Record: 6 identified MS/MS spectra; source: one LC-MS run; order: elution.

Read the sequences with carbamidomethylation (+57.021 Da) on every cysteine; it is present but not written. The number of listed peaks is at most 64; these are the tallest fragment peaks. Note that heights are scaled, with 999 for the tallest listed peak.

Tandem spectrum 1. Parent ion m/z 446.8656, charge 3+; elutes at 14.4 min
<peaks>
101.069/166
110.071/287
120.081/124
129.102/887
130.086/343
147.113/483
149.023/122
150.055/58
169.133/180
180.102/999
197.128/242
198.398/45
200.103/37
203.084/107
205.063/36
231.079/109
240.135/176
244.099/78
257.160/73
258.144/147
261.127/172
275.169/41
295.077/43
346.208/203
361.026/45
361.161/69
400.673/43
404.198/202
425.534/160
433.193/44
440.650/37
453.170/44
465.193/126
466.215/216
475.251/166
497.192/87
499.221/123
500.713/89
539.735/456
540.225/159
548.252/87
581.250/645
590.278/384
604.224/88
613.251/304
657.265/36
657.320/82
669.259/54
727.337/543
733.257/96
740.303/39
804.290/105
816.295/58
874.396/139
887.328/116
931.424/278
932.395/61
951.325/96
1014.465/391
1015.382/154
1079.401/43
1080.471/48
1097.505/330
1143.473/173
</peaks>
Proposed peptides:
1) LM(+15.99)M(+15.99)GFHDEAQK (0.99)
Fragment ions:
<peaks>
101.069/166 "unknown"
110.071/287 "imm H"
120.081/124 "imm F"
129.102/887 "y1-H2O"
130.086/343 "y1-NH3"
147.113/483 "y1"
149.023/122 "unknown"
150.055/58 "unknown"
169.133/180 "unknown"
180.102/999 "unknown"
197.128/242 "b2-CH4SO"
198.398/45 "unknown"
200.103/37 "unknown"
203.084/107 "unknown"
205.063/36 "unknown"
231.079/109 "unknown"
240.135/176 "unknown"
244.099/78 "unknown"
257.160/73 "y2-H2O"
258.144/147 "y2-NH3"
261.127/172 "b2"
275.169/41 "y2"
295.077/43 "unknown"
346.208/203 "y3"
361.026/45 "unknown"
361.161/69 "unknown"
400.673/43 "unknown"
404.198/202 "unknown"
425.534/160 "precursor-CH4SO+++"
433.193/44 "unknown"
440.650/37 "unknown"
453.170/44 "int HDEA"
465.193/126 "unknown"
466.215/216 "y8++"
475.251/166 "y4"
497.192/87 "b8++"
499.221/123 "unknown"
500.713/89 "unknown"
539.735/456 "y9++"
540.225/159 "unknown"
548.252/87 "b5-CH4SO"
581.250/645 "y10-CH4SO++"
590.278/384 "y5"
604.224/88 "unknown"
613.251/304 "y10++"
657.265/36 "unknown"
657.320/82 "unknown"
669.259/54 "unknown"
727.337/543 "y6"
733.257/96 "unknown"
740.303/39 "unknown"
804.290/105 "unknown"
816.295/58 "unknown"
874.396/139 "y7"
887.328/116 "unknown"
931.424/278 "y8"
932.395/61 "unknown"
951.325/96 "unknown"
1014.465/391 "y9-CH4SO"
1015.382/154 "unknown"
1079.401/43 "unknown"
1080.471/48 "unknown"
1097.505/330 "unknown"
1143.473/173 "unknown"
</peaks>

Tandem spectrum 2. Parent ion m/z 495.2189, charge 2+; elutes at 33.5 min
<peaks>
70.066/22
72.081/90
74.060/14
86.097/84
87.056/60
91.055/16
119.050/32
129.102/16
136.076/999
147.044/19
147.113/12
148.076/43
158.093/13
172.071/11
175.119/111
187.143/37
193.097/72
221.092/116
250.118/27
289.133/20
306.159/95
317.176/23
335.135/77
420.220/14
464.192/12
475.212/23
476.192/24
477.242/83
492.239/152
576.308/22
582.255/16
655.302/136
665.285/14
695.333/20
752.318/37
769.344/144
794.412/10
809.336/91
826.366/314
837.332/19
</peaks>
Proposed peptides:
1) YGNYWMR (0.99)
Fragment ions:
<peaks>
70.066/22 "unknown"
72.081/90 "unknown"
74.060/14 "unknown"
86.097/84 "unknown"
87.056/60 "imm N"
91.055/16 "unknown"
119.050/32 "unknown"
129.102/16 "unknown"
136.076/999 "imm Y"
147.044/19 "unknown"
147.113/12 "unknown"
148.076/43 "unknown"
158.093/13 "y1-NH3"
172.071/11 "int GN"
175.119/111 "y1"
187.143/37 "unknown"
193.097/72 "a2"
221.092/116 "b2"
250.118/27 "unknown"
289.133/20 "y2-NH3"
306.159/95 "y2"
317.176/23 "unknown"
335.135/77 "b3"
420.220/14 "unknown"
464.192/12 "int NYW"
475.212/23 "y3-NH3"
476.192/24 "unknown"
477.242/83 "unknown"
492.239/152 "y3"
576.308/22 "unknown"
582.255/16 "unknown"
655.302/136 "y4"
665.285/14 "unknown"
695.333/20 "unknown"
752.318/37 "y5-NH3"
769.344/144 "y5"
794.412/10 "unknown"
809.336/91 "y6-NH3"
826.366/314 "y6"
837.332/19 "unknown"
</peaks>

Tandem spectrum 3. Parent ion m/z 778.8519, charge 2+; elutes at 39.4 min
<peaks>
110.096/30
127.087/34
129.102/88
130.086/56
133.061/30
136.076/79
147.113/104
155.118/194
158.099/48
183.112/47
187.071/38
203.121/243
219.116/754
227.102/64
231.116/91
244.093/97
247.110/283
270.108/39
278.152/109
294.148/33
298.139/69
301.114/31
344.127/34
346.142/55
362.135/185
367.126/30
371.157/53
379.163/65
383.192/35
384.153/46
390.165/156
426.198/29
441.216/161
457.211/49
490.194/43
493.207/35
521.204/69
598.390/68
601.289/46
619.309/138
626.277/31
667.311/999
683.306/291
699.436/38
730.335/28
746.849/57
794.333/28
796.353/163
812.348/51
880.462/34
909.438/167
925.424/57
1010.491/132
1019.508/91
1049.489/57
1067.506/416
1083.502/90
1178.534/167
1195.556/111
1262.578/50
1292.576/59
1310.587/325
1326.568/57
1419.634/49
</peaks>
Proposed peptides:
1) M(+15.99)VDQGTLEPEYMK (0.99)
Fragment ions:
<peaks>
110.096/30 "unknown"
127.087/34 "unknown"
129.102/88 "y1-H2O"
130.086/56 "y1-NH3"
133.061/30 "unknown"
136.076/79 "imm Y"
147.113/104 "y1"
155.118/194 "unknown"
158.099/48 "unknown"
183.112/47 "b2-CH4SO"
187.071/38 "unknown"
203.121/243 "unknown"
219.116/754 "a2"
227.102/64 "int EP"
231.116/91 "unknown"
244.093/97 "int DQ"
247.110/283 "b2"
270.108/39 "unknown"
278.152/109 "y2"
294.148/33 "unknown"
298.139/69 "b3-CH4SO"
301.114/31 "int DQG"
344.127/34 "b3-H2O"
346.142/55 "unknown"
362.135/185 "b3"
367.126/30 "unknown"
371.157/53 "unknown"
379.163/65 "unknown"
383.192/35 "unknown"
384.153/46 "unknown"
390.165/156 "y6-NH3++"
426.198/29 "b4-CH4SO"
441.216/161 "y3"
457.211/49 "unknown"
490.194/43 "b4"
493.207/35 "unknown"
521.204/69 "int PEYM"
598.390/68 "unknown"
601.289/46 "unknown"
619.309/138 "unknown"
626.277/31 "unknown"
667.311/999 "y5"
683.306/291 "unknown"
699.436/38 "unknown"
730.335/28 "unknown"
746.849/57 "precursor-CH4SO++"
794.333/28 "unknown"
796.353/163 "y6"
812.348/51 "unknown"
880.462/34 "unknown"
909.438/167 "y7"
925.424/57 "unknown"
1010.491/132 "y8"
1019.508/91 "unknown"
1049.489/57 "y9-H2O"
1067.506/416 "y9"
1083.502/90 "unknown"
1178.534/167 "y10-NH3"
1195.556/111 "y10"
1262.578/50 "unknown"
1292.576/59 "y11-H2O"
1310.587/325 "y11"
1326.568/57 "unknown"
1419.634/49 "unknown"
</peaks>

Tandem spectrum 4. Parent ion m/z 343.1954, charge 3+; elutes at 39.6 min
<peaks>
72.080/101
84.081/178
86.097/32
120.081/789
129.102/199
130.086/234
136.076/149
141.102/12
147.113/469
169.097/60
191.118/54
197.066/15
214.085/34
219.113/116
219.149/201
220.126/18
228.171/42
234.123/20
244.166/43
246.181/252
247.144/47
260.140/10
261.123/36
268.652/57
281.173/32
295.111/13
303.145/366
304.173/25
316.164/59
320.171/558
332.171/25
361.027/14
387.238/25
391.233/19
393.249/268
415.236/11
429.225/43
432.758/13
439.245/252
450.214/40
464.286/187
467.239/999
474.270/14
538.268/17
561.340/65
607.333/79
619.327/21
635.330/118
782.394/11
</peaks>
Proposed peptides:
1) YRFPAFVK (0.99)
Fragment ions:
<peaks>
72.080/101 "imm V"
84.081/178 "imm K-NH3"
86.097/32 "unknown"
120.081/789 "imm F"
129.102/199 "y1-H2O"
130.086/234 "y1-NH3"
136.076/149 "imm Y"
141.102/12 "int PA-CO"
147.113/469 "y1"
169.097/60 "int PA"
191.118/54 "int AF-CO"
197.066/15 "unknown"
214.085/34 "unknown"
219.113/116 "int AF"
219.149/201 "int FV-CO"
220.126/18 "unknown"
228.171/42 "y2-H2O"
234.123/20 "b3++"
244.166/43 "unknown"
246.181/252 "y2"
247.144/47 "int FV"
260.140/10 "unknown"
261.123/36 "unknown"
268.652/57 "unknown"
281.173/32 "y5++"
295.111/13 "unknown"
303.145/366 "b2-NH3"
304.173/25 "unknown"
316.164/59 "int FPA"
320.171/558 "b2"
332.171/25 "unknown"
361.027/14 "unknown"
387.238/25 "unknown"
391.233/19 "unknown"
393.249/268 "y3"
415.236/11 "int PAFV"
429.225/43 "unknown"
432.758/13 "y7++"
439.245/252 "a3"
450.214/40 "b3-NH3"
464.286/187 "y4"
467.239/999 "b3"
474.270/14 "unknown"
538.268/17 "unknown"
561.340/65 "y5"
607.333/79 "a5"
619.327/21 "unknown"
635.330/118 "b5"
782.394/11 "b6"
</peaks>

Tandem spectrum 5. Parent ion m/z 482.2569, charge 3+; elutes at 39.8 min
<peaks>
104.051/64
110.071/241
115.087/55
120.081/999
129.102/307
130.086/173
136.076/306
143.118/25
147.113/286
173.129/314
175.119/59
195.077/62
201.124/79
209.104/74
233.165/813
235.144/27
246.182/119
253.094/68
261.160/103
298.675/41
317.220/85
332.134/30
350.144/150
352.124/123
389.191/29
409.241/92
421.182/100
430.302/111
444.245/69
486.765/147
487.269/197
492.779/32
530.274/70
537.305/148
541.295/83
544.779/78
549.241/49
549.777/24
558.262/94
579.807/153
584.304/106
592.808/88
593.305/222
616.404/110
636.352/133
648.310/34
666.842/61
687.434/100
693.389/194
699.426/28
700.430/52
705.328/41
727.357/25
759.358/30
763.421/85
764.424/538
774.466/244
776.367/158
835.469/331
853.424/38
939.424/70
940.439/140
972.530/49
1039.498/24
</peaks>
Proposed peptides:
1) LFPDHAAGVGAYVK (0.99)
Fragment ions:
<peaks>
104.051/64 "unknown"
110.071/241 "imm H"
115.087/55 "unknown"
120.081/999 "imm F"
129.102/307 "y1-H2O"
130.086/173 "y1-NH3"
136.076/306 "imm Y"
143.118/25 "unknown"
147.113/286 "y1"
173.129/314 "unknown"
175.119/59 "unknown"
195.077/62 "unknown"
201.124/79 "unknown"
209.104/74 "int HA"
233.165/813 "a2"
235.144/27 "unknown"
246.182/119 "y2"
253.094/68 "int DH"
261.160/103 "b2"
298.675/41 "unknown"
317.220/85 "unknown"
332.134/30 "unknown"
350.144/150 "int PDH"
352.124/123 "unknown"
389.191/29 "unknown"
409.241/92 "y3"
421.182/100 "int PDHA"
430.302/111 "unknown"
444.245/69 "unknown"
486.765/147 "y10++"
487.269/197 "unknown"
492.779/32 "unknown"
530.274/70 "unknown"
537.305/148 "y5"
541.295/83 "unknown"
544.779/78 "unknown"
549.241/49 "int PDHAAG"
549.777/24 "unknown"
558.262/94 "unknown"
579.807/153 "unknown"
584.304/106 "unknown"
592.808/88 "y12++"
593.305/222 "unknown"
616.404/110 "unknown"
636.352/133 "unknown"
648.310/34 "unknown"
666.842/61 "unknown"
687.434/100 "unknown"
693.389/194 "y7"
699.426/28 "unknown"
700.430/52 "unknown"
705.328/41 "unknown"
727.357/25 "unknown"
759.358/30 "unknown"
763.421/85 "unknown"
764.424/538 "y8"
774.466/244 "unknown"
776.367/158 "unknown"
835.469/331 "y9"
853.424/38 "unknown"
939.424/70 "unknown"
940.439/140 "unknown"
972.530/49 "y10"
1039.498/24 "unknown"
</peaks>
Likely interfering peptide: VKTDPMSASVIGIK (3+, m/z 482.61): y3 317.220, y4 430.302, b4 444.245, b5 541.295, y6 616.404

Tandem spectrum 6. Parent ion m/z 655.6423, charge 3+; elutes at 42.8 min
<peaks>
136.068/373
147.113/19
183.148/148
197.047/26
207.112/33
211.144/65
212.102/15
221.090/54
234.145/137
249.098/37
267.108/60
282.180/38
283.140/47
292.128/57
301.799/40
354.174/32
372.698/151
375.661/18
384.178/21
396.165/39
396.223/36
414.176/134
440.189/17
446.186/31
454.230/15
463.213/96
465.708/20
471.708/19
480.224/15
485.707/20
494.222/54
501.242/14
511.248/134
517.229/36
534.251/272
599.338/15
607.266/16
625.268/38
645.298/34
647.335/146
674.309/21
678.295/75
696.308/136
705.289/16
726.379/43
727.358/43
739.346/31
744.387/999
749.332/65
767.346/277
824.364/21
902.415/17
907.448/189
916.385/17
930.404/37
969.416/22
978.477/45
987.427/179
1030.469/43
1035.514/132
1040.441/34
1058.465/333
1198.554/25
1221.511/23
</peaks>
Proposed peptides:
1) EHFPNAAYGAYPIANDSK (0.99)
Fragment ions:
<peaks>
136.068/373 "unknown"
147.113/19 "y1"
183.148/148 "int PI-CO"
197.047/26 "unknown"
207.112/33 "unknown"
211.144/65 "int PI"
212.102/15 "int PN"
221.090/54 "int YG"
234.145/137 "y2"
249.098/37 "b2-H2O"
267.108/60 "b2"
282.180/38 "int PIA"
283.140/47 "int PNA"
292.128/57 "int AYG"
301.799/40 "unknown"
354.174/32 "int PNAA"
372.698/151 "y7++"
375.661/18 "b7-NH3++"
384.178/21 "b7++"
396.165/39 "b3-H2O"
396.223/36 "int PIAN"
414.176/134 "b3"
440.189/17 "unknown"
446.186/31 "y4-NH3"
454.230/15 "y8++"
463.213/96 "y4"
465.708/20 "b8++"
471.708/19 "unknown"
480.224/15 "unknown"
485.707/20 "b9-NH3++"
494.222/54 "b9++"
501.242/14 "unknown"
511.248/134 "int PIAND"
517.229/36 "y5-NH3"
534.251/272 "y5"
599.338/15 "unknown"
607.266/16 "b5-H2O"
625.268/38 "b5"
645.298/34 "unknown"
647.335/146 "y6"
674.309/21 "unknown"
678.295/75 "b6-H2O"
696.308/136 "b6"
705.289/16 "unknown"
726.379/43 "y7-H2O"
727.358/43 "y7-NH3"
739.346/31 "a7"
744.387/999 "y7"
749.332/65 "b7-H2O"
767.346/277 "b7"
824.364/21 "unknown"
902.415/17 "a8"
907.448/189 "y8"
916.385/17 "unknown"
930.404/37 "b8"
969.416/22 "b9-H2O"
978.477/45 "y9"
987.427/179 "b9"
1030.469/43 "a10"
1035.514/132 "y10"
1040.441/34 "unknown"
1058.465/333 "b10"
1198.554/25 "unknown"
1221.511/23 "unknown"
</peaks>

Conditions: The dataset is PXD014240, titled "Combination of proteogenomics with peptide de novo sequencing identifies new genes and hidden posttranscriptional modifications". Source species: Sordaria macrospora. Recorded for this sample: strain: R19027 (wild type); genotype: wild type; genome: PRJNA391581; material: mycelium; time: 7 days; medium: BMM liquid medium; method: trypsin digestion, pH 8. Proteins were proteolysed with trypsin.